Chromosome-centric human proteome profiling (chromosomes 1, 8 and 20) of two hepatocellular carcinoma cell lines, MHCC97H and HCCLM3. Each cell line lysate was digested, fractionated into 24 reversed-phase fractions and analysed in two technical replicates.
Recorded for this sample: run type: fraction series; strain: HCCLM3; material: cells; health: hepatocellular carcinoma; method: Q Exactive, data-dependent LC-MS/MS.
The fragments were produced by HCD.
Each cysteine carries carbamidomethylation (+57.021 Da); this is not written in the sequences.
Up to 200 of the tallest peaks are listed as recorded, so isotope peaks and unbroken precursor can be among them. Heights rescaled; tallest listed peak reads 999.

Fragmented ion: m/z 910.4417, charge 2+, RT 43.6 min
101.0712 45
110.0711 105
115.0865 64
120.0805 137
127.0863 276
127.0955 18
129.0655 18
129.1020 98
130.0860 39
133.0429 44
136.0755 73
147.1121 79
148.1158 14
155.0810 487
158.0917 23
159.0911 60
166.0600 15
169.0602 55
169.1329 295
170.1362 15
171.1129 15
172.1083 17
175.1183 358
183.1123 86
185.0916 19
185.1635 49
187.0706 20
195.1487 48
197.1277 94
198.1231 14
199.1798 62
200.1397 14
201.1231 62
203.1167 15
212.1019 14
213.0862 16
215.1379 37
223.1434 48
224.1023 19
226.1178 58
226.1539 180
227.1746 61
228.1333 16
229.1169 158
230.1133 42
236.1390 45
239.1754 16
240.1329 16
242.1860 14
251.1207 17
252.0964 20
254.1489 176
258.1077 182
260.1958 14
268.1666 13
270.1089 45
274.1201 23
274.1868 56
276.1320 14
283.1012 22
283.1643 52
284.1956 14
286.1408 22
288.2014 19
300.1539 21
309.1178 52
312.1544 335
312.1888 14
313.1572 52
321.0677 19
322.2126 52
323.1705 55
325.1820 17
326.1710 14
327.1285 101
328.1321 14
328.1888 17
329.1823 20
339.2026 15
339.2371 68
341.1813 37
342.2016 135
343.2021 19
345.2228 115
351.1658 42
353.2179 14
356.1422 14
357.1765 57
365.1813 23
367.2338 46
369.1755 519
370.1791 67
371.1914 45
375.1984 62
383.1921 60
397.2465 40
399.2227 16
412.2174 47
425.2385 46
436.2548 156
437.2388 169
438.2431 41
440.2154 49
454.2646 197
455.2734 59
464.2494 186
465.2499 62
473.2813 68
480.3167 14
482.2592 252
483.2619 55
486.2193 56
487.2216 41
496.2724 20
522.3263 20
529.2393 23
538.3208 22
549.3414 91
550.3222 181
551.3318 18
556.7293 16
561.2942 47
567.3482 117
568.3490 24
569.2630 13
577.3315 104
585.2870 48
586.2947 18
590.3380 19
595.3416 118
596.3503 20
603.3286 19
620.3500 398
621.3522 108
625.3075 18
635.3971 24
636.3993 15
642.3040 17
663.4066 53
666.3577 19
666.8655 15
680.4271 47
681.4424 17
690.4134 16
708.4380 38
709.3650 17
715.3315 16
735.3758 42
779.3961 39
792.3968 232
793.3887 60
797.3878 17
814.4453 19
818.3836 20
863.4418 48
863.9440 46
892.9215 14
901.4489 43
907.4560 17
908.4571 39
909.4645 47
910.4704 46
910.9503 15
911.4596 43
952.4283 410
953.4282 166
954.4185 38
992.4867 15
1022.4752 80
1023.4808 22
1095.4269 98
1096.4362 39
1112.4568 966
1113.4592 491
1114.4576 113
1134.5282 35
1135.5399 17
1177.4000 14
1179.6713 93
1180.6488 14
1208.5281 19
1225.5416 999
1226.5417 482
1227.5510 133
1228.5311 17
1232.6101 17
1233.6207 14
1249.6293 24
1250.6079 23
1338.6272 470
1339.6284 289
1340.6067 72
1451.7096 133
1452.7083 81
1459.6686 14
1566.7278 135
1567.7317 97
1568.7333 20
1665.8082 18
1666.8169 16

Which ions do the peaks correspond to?
y1 = 175.1183, y2 = 274.1868, y3 = 345.2228, y4 = 473.2813, y5 = 620.3500, y6 = 735.3758, y7 = 792.3968, y8 = 952.4283, y9 = 1112.4568, y9^2 = 556.7293, y10 = 1225.5416, y11 = 1338.6272, y12 = 1451.7096, y13 = 1566.7278, y14 = 1665.8082, b2 = 155.0810, b3 = 254.1489, b4 = 369.1755, b5 = 482.2592, b6 = 595.3416, y1-NH3 = 158.0917, y4-H2O = 455.2734, y5-NH3 = 603.3286, y9-NH3 = 1095.4269, b3-H2O = 236.1390, b4-H2O = 351.1658, b5-H2O = 464.2494, b6-H2O = 577.3315, b7-H2O = 690.4134, a2 = 127.0863, a3 = 226.1539, a4 = 341.1813, a5 = 454.2646, a6 = 567.3482, internal-PV-CO = 169.1329, internal-AV = 171.1129, internal-PV = 197.1277, internal-LL-CO = 199.1798, internal-DL-CO = 201.1231, internal-LL = 227.1746, internal-DL = 229.1169, internal-LC = 274.1201, internal-FQ = 276.1320, internal-PVD = 312.1544, internal-CC = 321.0677, internal-DLL = 342.2016, internal-PVDL = 425.2385, internal-PVDLL = 538.3208, imm Q = 101.0712, imm F = 120.0805, imm C(cam) = 133.0429, internal-PV-CO+i = 170.1362, internal-PVD+i = 313.1572, internal-DLL+i = 343.2021, b4+i = 370.1791, b5-H2O+i = 465.2499, b5+i = 483.2619, a6+i = 568.3490, b6+i = 596.3503, y5+i = 621.3522, y8+i = 953.4282, y9-NH3+i = 1096.4362, y9+i = 1113.4592, y9+2i = 1114.4576, y10+i = 1226.5417, y10+2i = 1227.5510, y11+i = 1339.6284, y12+i = 1452.7083, y13+i = 1567.7317, y13+2i = 1568.7333, y14+i = 1666.8169

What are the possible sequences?
- GPVDLLLCCGDFQAVR (very high, 99%)

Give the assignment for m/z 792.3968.
Assignment for m/z 792.3968: y7, i.e. the last 7 residues (GDFQAVR), charge 1+.

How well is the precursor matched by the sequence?
Expected m/z 910.4451; deviation -3.8 ppm.